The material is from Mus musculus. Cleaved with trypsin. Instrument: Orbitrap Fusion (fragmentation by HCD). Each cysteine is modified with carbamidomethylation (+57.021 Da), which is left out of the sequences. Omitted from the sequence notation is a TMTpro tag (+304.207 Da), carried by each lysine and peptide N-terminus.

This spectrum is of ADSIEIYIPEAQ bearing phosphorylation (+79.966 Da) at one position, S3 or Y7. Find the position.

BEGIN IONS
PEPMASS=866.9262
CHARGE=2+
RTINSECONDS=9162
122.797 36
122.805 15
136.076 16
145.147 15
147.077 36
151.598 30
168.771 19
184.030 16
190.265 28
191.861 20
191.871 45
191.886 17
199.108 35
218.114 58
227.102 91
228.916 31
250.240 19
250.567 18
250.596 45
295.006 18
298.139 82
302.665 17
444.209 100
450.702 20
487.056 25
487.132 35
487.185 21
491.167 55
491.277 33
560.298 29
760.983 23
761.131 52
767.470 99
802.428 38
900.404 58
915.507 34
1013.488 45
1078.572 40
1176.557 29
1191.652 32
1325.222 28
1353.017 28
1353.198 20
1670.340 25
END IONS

The site that agrees with b5 at 900.404 and b6 at 1013.488 is S3 and not Y7. Localized to S3: ADS(ph)IEIYIPEAQ.

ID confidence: 0.99
Peak annotations:
imm(Y) 136.076
y1 147.077
y2 218.114
int. PEA 298.139
y4 444.209
b2 491.277
b3-H3PO4 560.298
b5-H3PO4 802.428
b5 900.404
b6-H3PO4 915.507
b6 1013.488
b7-H3PO4 1078.572
b7 1176.557
b8-H3PO4 1191.652